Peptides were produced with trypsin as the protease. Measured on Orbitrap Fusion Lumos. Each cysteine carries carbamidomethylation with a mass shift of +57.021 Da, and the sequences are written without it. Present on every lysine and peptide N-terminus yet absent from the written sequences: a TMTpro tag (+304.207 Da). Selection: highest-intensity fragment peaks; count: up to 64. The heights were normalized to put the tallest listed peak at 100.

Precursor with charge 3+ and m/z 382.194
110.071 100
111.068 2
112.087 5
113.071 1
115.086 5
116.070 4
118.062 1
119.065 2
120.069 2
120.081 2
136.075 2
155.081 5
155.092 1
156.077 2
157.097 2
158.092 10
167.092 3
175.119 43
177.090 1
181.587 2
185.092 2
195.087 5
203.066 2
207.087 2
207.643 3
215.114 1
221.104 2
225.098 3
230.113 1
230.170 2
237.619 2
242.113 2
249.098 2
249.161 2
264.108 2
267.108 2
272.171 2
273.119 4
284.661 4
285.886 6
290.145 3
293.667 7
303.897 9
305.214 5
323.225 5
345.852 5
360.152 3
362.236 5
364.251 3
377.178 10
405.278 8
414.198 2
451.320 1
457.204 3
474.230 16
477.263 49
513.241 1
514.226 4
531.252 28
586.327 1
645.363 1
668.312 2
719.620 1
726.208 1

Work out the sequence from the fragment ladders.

The neutral mass is 1143.560 Da for the 3+ precursor at m/z 382.194.

For the y series, read from the C-terminus and start from water plus a proton (19.018):
y1 175.119: +156.101 = R
y2 290.145: +115.026 = D
y3 377.178: +87.033 = S
y4 474.230: +97.052 = P
y5 531.252: +57.022 = G
y6 668.312: +137.060 = H
MH+ - last y ion: 476.26 = a gap that fits D + G, after taking off the terminal +304.21 (order open)

b fragments, read from the N-terminus, starting with one proton (1.007):
b1 362.236: +361.229 = G with the terminal +304.21
b2 477.263: +115.027 = D

The matched peptide reads GDHGPSDR and has a calculated mass of 1143.559 Da.

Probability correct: 99%
Interpreted peaks:
| m/z | ion |
|---|---|
| 175.12 | y1 |
| 290.15 | y2 |
| 377.18 | y3 |
| 474.23 | y4 |
| 237.62 | y4++ |
| 531.25 | y5 |
| 668.31 | y6 |
| 362.24 | b1 |
| 477.26 | b2 |
| 158.09 | y1-NH3 |
| 273.12 | y2-NH3 |
| 360.15 | y3-NH3 |
| 457.20 | y4-NH3 |
| 513.24 | y5-H2O |
| 514.23 | y5-NH3 |
| 586.33 | a3 |
| 155.08 | int(GP) |
| 157.10 | int(PS-CO) |
| 167.09 | int(HG-CO) |
| 185.09 | int(PS) |
| 195.09 | int(HG) |
| 203.07 | int(SD) |
| 242.11 | int(GPS) |
| 110.07 | immonium H |
| 112.09 | immonium R-NH3 |
| 305.21 | tag ion |